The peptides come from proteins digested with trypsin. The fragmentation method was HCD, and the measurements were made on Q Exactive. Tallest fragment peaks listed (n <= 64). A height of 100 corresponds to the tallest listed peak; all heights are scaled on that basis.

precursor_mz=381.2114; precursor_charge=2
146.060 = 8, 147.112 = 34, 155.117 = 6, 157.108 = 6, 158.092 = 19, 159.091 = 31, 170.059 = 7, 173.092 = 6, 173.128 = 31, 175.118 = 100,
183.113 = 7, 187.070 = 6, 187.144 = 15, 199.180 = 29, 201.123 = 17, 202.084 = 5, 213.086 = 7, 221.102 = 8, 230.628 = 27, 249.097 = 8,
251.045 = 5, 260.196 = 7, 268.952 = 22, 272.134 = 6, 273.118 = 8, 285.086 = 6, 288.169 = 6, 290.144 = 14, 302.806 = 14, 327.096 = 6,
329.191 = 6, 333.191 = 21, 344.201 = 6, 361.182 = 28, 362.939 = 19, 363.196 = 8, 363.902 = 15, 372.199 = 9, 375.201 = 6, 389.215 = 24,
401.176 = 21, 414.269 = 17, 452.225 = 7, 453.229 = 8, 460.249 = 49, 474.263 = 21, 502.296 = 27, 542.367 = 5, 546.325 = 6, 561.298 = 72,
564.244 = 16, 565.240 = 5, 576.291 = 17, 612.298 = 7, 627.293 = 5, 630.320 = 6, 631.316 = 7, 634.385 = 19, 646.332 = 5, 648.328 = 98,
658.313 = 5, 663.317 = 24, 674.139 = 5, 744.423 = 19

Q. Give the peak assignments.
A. y1-H2O (157.11), y1-NH3 (158.09), a2 (173.13), y1 (175.12), b2-H2O (183.11), internal AD (187.07), b2 (201.12), y2-H2O (272.13), y2-NH3 (273.12), y2 (290.14), y3 (361.18), y4 (474.26), y5 (561.30), y6-H2O (630.32), y6 (648.33)

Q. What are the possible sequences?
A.
* LSSIADR (98%)

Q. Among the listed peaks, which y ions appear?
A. y1, y2, y3, y4, y5 and y6.

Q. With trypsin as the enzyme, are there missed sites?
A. Zero missed sites.